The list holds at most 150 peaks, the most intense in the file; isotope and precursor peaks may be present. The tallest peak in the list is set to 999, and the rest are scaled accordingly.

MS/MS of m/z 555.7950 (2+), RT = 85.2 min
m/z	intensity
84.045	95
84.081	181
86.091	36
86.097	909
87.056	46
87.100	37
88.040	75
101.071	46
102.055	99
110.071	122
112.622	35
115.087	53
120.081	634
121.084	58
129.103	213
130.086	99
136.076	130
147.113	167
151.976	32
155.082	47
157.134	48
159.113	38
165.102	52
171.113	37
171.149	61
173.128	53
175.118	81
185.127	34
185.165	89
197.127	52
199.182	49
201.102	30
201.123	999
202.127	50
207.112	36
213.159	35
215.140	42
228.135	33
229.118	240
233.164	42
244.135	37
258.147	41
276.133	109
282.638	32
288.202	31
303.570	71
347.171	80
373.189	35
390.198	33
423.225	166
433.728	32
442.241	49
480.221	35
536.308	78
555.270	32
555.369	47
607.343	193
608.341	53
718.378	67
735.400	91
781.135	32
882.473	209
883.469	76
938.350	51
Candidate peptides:
* DIFQAIFEK	0.99
Modified residues: none; Chemical formula: C53H79N11O15; Share of listed intensity explained: 74%; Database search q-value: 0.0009; Measured neutral mass: 1109.575 Da
Matched peaks:
84.05: immonium E-H2O
84.08: immonium K-NH3
86.10: immonium L/I
87.10: immonium L/I 13C
88.04: a1
101.07: immonium Q
102.06: immonium E
120.08: immonium F
121.08: immonium F 13C
129.10: y1-H2O
130.09: y1-NH3
147.11: y1
157.13: AI-CO internal
185.13: AI internal
201.12: a2
202.13: a2 13C
229.12: b2
258.15: y2-H2O
276.13: FQ internal
347.17: FQA internal
423.23: y3
536.31: y4
607.34: y5
718.38: y6-NH3
735.40: y6
882.47: y7
883.47: y7 13C

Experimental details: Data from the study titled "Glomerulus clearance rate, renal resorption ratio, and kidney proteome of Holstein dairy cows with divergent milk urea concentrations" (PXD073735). Organism: Bos taurus. Experimental condition: strain: German Holstein; material: kidney cortex and medulla; medium: total mixed ration, 15% crude protein. Protein cleavage by trypsin. MS used: Q Exactive HF.